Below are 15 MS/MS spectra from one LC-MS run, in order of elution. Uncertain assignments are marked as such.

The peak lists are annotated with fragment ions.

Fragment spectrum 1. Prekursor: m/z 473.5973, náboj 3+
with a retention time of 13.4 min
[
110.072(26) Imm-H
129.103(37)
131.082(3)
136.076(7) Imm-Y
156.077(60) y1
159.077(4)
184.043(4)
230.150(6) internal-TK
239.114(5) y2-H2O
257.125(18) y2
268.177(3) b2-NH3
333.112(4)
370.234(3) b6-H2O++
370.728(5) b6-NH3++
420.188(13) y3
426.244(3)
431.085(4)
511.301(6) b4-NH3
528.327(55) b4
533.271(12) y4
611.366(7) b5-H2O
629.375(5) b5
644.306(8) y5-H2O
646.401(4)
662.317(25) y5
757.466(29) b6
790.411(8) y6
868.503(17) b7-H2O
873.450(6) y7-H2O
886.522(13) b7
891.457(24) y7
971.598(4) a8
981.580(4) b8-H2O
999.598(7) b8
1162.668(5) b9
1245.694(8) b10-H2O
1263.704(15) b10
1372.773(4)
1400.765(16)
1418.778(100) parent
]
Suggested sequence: KRKDTKEIYTH
Certainty: 0.99
Chemical formula: C62H103N19O19
Monoisotopic mass: 1417.7678 Da
Observed mass: 1417.770 Da

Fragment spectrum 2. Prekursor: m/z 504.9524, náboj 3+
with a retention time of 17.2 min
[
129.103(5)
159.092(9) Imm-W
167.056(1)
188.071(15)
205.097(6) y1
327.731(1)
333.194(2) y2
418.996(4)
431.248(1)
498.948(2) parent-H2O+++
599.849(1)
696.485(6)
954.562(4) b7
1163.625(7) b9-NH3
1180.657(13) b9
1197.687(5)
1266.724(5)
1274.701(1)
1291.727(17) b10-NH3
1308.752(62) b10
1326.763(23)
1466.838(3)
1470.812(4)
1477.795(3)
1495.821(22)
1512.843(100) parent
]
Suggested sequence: KVRRREEPEKW
Certainty: 0.90
Chemical formula: C66H109N23O18
Monoisotopic mass: 1511.8321 Da
Observed mass: 1511.835 Da

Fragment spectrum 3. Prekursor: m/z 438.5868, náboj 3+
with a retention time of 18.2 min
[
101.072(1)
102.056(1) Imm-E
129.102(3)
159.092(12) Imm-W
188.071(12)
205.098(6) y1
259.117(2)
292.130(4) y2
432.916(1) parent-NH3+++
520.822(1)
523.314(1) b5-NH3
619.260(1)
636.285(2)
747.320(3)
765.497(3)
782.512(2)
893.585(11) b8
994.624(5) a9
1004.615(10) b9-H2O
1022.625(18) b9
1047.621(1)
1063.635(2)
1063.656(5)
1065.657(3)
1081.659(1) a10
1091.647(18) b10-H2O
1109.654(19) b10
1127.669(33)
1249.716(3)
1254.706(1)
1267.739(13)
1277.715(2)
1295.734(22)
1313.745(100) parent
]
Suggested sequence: RVRAGPKKESW
Certainty: 0.90
Chemical formula: C58H96N20O15
Monoisotopic mass: 1312.7364 Da
Observed mass: 1312.739 Da

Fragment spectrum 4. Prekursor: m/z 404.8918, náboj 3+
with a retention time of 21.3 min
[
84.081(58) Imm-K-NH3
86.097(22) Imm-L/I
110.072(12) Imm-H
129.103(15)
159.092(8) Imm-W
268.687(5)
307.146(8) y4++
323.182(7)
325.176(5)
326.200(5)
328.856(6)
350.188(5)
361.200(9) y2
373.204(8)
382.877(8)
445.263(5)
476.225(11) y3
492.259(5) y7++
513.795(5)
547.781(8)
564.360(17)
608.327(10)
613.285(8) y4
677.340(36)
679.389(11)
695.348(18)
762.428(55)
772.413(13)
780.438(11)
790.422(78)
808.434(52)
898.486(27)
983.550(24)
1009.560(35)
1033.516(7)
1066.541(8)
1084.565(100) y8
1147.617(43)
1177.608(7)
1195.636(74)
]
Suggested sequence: KTRTLHDRW
Certainty: 0.99
Chemical formula: C53H85N19O14
Monoisotopic mass: 1211.6523 Da
Observed mass: 1211.654 Da

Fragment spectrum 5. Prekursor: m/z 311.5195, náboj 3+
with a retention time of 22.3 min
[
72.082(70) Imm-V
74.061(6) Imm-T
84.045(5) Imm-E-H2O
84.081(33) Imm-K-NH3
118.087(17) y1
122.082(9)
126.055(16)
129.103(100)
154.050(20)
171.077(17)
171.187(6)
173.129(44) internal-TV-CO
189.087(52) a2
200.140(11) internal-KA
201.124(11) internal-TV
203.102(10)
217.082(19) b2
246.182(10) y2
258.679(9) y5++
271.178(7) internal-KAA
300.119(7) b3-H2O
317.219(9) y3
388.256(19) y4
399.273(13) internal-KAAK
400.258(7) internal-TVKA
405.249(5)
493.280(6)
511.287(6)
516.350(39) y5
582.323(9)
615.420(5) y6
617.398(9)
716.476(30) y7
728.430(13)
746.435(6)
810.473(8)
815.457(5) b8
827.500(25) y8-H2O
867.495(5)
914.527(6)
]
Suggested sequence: SETVKAAKV
Certainty: 0.99
Chemical formula: C40H73N11O14
Monoisotopic mass: 931.5338 Da
Observed mass: 931.537 Da

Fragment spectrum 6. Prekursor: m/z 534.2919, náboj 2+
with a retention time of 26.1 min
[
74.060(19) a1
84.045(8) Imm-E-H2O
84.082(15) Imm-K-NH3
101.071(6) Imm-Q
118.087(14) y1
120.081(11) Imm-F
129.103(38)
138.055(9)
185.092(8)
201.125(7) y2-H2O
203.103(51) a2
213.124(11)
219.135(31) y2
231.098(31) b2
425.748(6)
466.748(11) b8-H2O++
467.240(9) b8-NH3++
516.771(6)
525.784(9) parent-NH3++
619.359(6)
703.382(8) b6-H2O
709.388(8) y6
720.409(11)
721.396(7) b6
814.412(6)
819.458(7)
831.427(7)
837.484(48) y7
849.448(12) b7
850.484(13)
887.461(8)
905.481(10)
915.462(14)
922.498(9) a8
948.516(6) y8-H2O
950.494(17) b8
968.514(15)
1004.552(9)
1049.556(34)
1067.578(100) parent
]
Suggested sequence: TEKKFSQTV
Certainty: 0.99
Chemical formula: C47H78N12O16
Monoisotopic mass: 1066.5659 Da
Observed mass: 1066.569 Da

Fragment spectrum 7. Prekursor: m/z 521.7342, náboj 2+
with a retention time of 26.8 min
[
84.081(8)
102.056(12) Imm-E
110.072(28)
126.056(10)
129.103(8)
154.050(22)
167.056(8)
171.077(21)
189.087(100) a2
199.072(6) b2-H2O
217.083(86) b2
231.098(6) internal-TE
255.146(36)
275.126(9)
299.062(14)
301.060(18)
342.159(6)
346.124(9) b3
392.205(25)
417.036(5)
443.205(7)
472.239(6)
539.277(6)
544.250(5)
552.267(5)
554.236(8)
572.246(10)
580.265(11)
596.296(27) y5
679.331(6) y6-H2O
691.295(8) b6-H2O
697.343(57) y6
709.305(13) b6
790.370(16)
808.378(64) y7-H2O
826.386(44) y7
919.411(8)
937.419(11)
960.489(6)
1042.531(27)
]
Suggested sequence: DTETVYSEV
Certainty: 0.80
Next best: another sequence or form (prob. 0.20)
Observed mass: 1041.454 Da

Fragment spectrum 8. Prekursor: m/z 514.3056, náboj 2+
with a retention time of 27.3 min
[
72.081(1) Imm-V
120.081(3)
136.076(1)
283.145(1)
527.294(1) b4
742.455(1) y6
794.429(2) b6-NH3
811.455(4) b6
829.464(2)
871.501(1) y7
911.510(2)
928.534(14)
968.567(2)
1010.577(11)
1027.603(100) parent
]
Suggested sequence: REIQQRVV
Certainty: 0.90
Chemical formula: C43H78N16O13
Monoisotopic mass: 1026.5934 Da
Observed mass: 1026.597 Da

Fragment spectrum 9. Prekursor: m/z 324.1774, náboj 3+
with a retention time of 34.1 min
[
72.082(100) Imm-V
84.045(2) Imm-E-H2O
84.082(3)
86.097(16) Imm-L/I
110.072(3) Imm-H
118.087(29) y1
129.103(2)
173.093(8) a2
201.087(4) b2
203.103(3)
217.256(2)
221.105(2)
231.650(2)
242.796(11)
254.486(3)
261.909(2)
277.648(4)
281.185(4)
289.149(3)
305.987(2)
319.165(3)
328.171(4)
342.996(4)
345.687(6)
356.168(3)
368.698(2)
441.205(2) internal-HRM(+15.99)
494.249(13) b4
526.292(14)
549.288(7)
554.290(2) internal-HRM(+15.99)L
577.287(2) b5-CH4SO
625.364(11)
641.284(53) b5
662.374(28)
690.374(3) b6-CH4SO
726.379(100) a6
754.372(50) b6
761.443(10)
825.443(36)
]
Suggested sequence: AEHRM(+15.99)LVV
Certainty: 0.98
Chemical formula: C41H71N13O12S
Monoisotopic mass: 969.5066 Da
Observed mass: 969.510 Da

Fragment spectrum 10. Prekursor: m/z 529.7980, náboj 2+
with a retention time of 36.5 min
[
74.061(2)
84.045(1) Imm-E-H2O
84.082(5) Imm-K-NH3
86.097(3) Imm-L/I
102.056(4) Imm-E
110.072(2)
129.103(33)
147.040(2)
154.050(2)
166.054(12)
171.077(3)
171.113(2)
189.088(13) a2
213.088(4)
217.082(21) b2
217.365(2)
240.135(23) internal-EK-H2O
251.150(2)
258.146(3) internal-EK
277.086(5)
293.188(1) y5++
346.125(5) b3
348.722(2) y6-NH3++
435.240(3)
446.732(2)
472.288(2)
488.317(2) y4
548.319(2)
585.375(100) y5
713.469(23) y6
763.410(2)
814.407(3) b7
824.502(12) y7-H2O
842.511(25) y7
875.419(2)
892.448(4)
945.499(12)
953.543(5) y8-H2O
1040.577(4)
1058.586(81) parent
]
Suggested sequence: SEEKPSRLI
Certainty: 0.99
Chemical formula: C45H79N13O16
Monoisotopic mass: 1057.5768 Da
Observed mass: 1057.581 Da

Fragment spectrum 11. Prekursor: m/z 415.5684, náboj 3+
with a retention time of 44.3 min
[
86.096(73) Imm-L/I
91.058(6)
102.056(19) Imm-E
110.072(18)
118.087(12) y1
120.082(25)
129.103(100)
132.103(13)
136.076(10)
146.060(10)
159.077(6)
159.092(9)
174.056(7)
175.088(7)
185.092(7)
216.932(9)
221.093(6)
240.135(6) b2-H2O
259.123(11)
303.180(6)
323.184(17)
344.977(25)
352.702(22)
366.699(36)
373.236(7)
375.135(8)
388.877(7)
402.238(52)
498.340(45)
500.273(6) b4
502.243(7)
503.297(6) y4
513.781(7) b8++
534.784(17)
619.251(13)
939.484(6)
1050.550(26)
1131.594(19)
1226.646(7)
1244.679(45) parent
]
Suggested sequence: KELEELRQTV
Certainty: 0.90
Chemical formula: C53H93N15O19
Monoisotopic mass: 1243.6772 Da
Observed mass: 1243.683 Da

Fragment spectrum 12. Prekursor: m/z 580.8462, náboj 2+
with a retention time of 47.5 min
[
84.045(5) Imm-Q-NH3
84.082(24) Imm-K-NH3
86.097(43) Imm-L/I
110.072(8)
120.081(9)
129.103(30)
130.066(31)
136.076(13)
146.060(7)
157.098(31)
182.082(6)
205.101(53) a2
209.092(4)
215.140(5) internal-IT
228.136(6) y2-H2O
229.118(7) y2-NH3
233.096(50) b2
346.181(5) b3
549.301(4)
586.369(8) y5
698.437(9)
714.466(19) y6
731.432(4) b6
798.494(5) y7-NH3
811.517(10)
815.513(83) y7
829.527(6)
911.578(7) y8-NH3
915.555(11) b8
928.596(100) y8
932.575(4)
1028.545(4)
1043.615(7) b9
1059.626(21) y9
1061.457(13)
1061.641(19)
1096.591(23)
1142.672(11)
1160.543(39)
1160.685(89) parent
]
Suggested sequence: TMITKRLAQV
Certainty: 0.99
Chemical formula: C50H93N15O14S
Monoisotopic mass: 1159.6747 Da
Observed mass: 1159.678 Da

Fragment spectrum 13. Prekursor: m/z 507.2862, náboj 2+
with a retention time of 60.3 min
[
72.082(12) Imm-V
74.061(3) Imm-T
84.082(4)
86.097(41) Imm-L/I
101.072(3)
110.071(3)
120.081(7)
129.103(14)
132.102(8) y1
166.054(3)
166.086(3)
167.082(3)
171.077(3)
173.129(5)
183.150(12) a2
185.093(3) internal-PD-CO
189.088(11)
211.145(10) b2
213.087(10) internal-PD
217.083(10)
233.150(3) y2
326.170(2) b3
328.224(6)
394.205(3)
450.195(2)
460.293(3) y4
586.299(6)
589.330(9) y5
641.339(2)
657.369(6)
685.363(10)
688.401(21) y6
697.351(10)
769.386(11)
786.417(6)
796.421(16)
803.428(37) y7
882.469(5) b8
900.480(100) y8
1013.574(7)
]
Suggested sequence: LPDVERATL
Certainty: 0.99
Chemical formula: C44H76N12O15
Monoisotopic mass: 1012.5553 Da
Observed mass: 1012.558 Da

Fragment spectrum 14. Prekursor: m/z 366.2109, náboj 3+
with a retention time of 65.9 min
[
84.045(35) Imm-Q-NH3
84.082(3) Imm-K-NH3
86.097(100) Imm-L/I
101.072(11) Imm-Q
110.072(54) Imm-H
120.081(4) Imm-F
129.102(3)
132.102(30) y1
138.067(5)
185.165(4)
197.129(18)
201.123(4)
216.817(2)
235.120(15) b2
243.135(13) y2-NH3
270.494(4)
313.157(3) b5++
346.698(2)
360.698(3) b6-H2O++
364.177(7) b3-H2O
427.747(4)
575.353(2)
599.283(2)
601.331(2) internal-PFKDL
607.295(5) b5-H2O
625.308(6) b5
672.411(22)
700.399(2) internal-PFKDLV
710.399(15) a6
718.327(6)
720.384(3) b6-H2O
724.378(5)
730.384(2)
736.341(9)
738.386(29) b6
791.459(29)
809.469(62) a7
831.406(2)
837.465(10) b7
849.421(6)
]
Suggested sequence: HPFKDLVQL
Certainty: 0.99
Chemical formula: C52H81N13O13
Monoisotopic mass: 1095.6077 Da
Observed mass: 1095.611 Da

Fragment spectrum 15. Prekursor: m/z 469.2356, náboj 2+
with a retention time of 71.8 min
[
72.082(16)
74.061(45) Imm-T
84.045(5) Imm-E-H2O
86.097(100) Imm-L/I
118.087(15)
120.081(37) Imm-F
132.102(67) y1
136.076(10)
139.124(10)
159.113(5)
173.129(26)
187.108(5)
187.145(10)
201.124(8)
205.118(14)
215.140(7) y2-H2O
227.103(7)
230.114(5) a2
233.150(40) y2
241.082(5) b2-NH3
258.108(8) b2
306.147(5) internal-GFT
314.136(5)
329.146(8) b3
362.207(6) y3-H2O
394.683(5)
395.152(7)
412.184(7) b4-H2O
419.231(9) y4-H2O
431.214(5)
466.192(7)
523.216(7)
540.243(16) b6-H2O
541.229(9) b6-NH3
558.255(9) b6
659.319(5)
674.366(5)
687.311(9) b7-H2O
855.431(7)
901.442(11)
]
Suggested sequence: QEATAGFTI
Certainty: 0.99
Chemical formula: C41H64N10O15
Monoisotopic mass: 936.4553 Da
Observed mass: 936.457 Da

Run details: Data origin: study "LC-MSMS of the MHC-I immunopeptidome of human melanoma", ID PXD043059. Species of origin: Homo sapiens. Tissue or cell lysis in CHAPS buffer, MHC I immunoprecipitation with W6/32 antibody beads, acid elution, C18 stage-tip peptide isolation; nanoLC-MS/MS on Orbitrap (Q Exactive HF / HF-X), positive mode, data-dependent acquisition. Sample conditions: extract: MHC class I immunoprecipitated peptides. No protease was added before measurement.